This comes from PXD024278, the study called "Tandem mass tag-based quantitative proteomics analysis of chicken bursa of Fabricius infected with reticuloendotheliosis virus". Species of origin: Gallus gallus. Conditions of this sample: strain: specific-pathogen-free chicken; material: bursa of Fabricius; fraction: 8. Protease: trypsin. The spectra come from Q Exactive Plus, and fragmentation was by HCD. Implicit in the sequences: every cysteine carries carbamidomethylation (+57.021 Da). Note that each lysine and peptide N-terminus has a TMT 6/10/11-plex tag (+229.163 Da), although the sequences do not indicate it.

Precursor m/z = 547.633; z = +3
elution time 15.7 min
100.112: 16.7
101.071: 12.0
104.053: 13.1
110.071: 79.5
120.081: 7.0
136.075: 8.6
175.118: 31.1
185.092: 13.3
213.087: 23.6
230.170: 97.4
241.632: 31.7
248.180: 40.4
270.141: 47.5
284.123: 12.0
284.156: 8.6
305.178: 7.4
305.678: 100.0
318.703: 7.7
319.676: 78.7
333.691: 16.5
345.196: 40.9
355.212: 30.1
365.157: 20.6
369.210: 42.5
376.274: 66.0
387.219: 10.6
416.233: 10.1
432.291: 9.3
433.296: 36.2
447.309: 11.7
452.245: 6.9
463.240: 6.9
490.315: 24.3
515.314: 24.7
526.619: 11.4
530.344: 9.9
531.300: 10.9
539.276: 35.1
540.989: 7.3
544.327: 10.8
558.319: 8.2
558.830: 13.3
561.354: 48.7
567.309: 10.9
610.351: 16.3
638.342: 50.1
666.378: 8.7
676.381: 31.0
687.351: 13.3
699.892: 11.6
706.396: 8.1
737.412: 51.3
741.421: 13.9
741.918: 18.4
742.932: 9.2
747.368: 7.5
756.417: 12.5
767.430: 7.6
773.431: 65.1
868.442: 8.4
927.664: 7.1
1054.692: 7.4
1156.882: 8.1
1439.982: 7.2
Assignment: N[Deamidated]HGVVMPDANK, 99%
PTMs: deamidation on N1
Calculated mass: 1639.8758 Da
Explained intensity: 58%
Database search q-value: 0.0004
Species: Gallus gallus
Neutral mass: 1639.877 Da
Peak assignments:
104.053  imm M
110.071  imm H
185.092  internal PD-CO
213.087  internal PD
230.170  intact tag
241.632  b2^2
270.141  b3^2
284.123  internal PDA
319.676  b4^2
345.196  b1
369.210  b5^2
376.274  y1
387.219  y5^2
490.315  y2
539.276  b3
544.327  y3-NH3
561.354  y3
610.351  a4
638.342  b4
676.381  y4
737.412  b5
773.431  y5